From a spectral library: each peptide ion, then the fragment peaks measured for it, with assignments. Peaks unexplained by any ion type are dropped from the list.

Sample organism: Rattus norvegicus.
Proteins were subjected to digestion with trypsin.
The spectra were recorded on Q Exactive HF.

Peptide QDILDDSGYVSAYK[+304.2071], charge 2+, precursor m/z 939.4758
-----
• m/z=772.453 y=100 assignment=y4
• m/z=614.383 y=50 assignment=y2
• m/z=871.521 y=49 assignment=y5
• m/z=451.320 y=49 assignment=y1
• m/z=244.093 y=45 assignment=b2
• m/z=357.177 y=38 assignment=b3
• m/z=685.421 y=36 assignment=y3
• m/z=1091.607 y=22 assignment=y7
• m/z=1178.638 y=19 assignment=y8
• m/z=1408.693 y=18 assignment=y10
• m/z=1034.585 y=14 assignment=y6
• m/z=1293.666 y=13 assignment=y9
• m/z=339.167 y=12 assignment=b3-H2O
• m/z=340.150 y=12 assignment=b3-NH3
• m/z=226.082 y=11 assignment=b2-H2O
• m/z=453.233 y=10 assignment=b4-NH3
• m/z=1521.776 y=9 assignment=y11
• m/z=344.145 y=8 assignment=internal-LDD
• m/z=682.304 y=8 assignment=b6-H2O
• m/z=136.076 y=7 assignment=immonium Y
• m/z=305.214 y=7 assignment=cleaved tag
• m/z=227.066 y=7 assignment=b2-NH3
• m/z=216.098 y=5 assignment=a2
• m/z=567.278 y=5 assignment=b5-H2O
• m/z=229.118 y=5 assignment=internal-DI
• m/z=568.262 y=5 assignment=b5-NH3
• m/z=826.356 y=5 assignment=b8-H2O
• m/z=329.182 y=5 assignment=a3
• m/z=754.442 y=4 assignment=y4-H2O
• m/z=342.202 y=4 assignment=internal-DIL
-----
Posterior probability: 99%

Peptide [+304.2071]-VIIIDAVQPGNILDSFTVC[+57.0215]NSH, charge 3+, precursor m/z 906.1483
-----
• m/z=630.452 y=100 assignment=b3
• m/z=858.562 y=83 assignment=b5
• m/z=929.600 y=81 assignment=b6
• m/z=517.367 y=57 assignment=b2
• m/z=743.536 y=42 assignment=b4
• m/z=1028.668 y=41 assignment=b7
• m/z=1560.712 y=34 assignment=y14
• m/z=269.125 y=27 assignment=internal-PGN
• m/z=1156.727 y=25 assignment=b8
• m/z=517.183 y=25 assignment=y4
• m/z=1179.510 y=24 assignment=y10
• m/z=404.283 y=23 assignment=b1
• m/z=1066.427 y=21 assignment=y9
• m/z=229.118 y=18 assignment=internal-ID
• m/z=951.400 y=18 assignment=y8
• m/z=382.209 y=16 assignment=internal-VQPG
• m/z=717.299 y=14 assignment=y6
• m/z=156.077 y=13 assignment=y1
• m/z=342.203 y=13 assignment=internal-IID
• m/z=616.251 y=10 assignment=y5
• m/z=1542.691 y=9 assignment=y14-H2O
• m/z=864.368 y=9 assignment=y7
• m/z=610.320 y=8 assignment=internal-PGNILD
• m/z=243.109 y=7 assignment=y2
• m/z=110.071 y=7 assignment=immonium H
• m/z=357.152 y=6 assignment=y3
• m/z=155.082 y=6 assignment=internal-PG
• m/z=228.134 y=6 assignment=internal-VQ
• m/z=1670.758 y=6 assignment=y15-H2O
• m/z=500.156 y=6 assignment=y4-NH3
-----
Posterior probability: 99%

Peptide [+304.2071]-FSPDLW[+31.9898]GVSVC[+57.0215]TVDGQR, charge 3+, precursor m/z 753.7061
-----
• m/z=751.395 y=100 assignment=b4
• m/z=1021.474 y=94 assignment=y9
• m/z=835.373 y=72 assignment=y7
• m/z=120.081 y=67 assignment=immonium F
• m/z=360.199 y=52 assignment=y3
• m/z=1139.570 y=41 assignment=b7
• m/z=864.480 y=41 assignment=b5
• m/z=539.316 y=38 assignment=b2
• m/z=934.442 y=30 assignment=y8
• m/z=305.215 y=26 assignment=cleaved tag
• m/z=675.343 y=23 assignment=y6
• m/z=175.119 y=22 assignment=y1
• m/z=452.283 y=20 assignment=b1
• m/z=1177.563 y=18 assignment=y11
• m/z=1082.551 y=18 assignment=b6
-----
Posterior probability: 90%

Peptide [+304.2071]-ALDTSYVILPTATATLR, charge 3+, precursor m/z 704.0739
-----
• m/z=830.474 y=100 assignment=y8
• m/z=136.076 y=45 assignment=immonium Y
• m/z=955.506 y=43 assignment=b6
• m/z=774.433 y=38 assignment=b5-H2O
• m/z=1054.576 y=30 assignment=b7
• m/z=792.443 y=29 assignment=b5
• m/z=1056.647 y=18 assignment=y10
• m/z=943.560 y=9 assignment=y9
• m/z=937.497 y=8 assignment=b6-H2O
• m/z=733.423 y=8 assignment=y7
• m/z=604.362 y=7 assignment=b3
• m/z=812.461 y=7 assignment=y8-H2O
• m/z=1167.661 y=6 assignment=b8
• m/z=927.517 y=6 assignment=a6
• m/z=305.215 y=6 assignment=cleaved tag
• m/z=175.119 y=6 assignment=y1
• m/z=632.375 y=6 assignment=y6
• m/z=615.347 y=5 assignment=y6-NH3
-----
Posterior probability: 99%

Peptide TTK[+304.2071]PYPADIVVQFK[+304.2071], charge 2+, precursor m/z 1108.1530
-----
• m/z=635.405 y=100 assignment=b3
• m/z=1320.785 y=85 assignment=y9
• m/z=1580.902 y=85 assignment=y11
• m/z=895.521 y=78 assignment=b5
• m/z=726.447 y=74 assignment=y3
• m/z=825.515 y=70 assignment=y4
• m/z=598.388 y=66 assignment=y2
• m/z=1178.638 y=54 assignment=b8
• m/z=451.320 y=50 assignment=y1
• m/z=1390.791 y=42 assignment=b10
• m/z=1291.723 y=39 assignment=b9
• m/z=867.526 y=38 assignment=a5
• m/z=924.584 y=37 assignment=y5
• m/z=1037.668 y=34 assignment=y6
• m/z=1489.860 y=32 assignment=b11
• m/z=305.214 y=30 assignment=cleaved tag
• m/z=617.394 y=25 assignment=b3-H2O
• m/z=607.410 y=22 assignment=a3
• m/z=709.421 y=19 assignment=y3-NH3
• m/z=1617.918 y=17 assignment=b12
• m/z=1152.695 y=16 assignment=y7
• m/z=496.277 y=14 assignment=internal-PADIV
• m/z=1483.849 y=12 assignment=y10
• m/z=397.208 y=11 assignment=internal-PADI
• m/z=1063.611 y=11 assignment=b7
• m/z=544.240 y=11 assignment=internal-PYPAD
• m/z=284.124 y=11 assignment=internal-PAD
-----
Posterior probability: 99%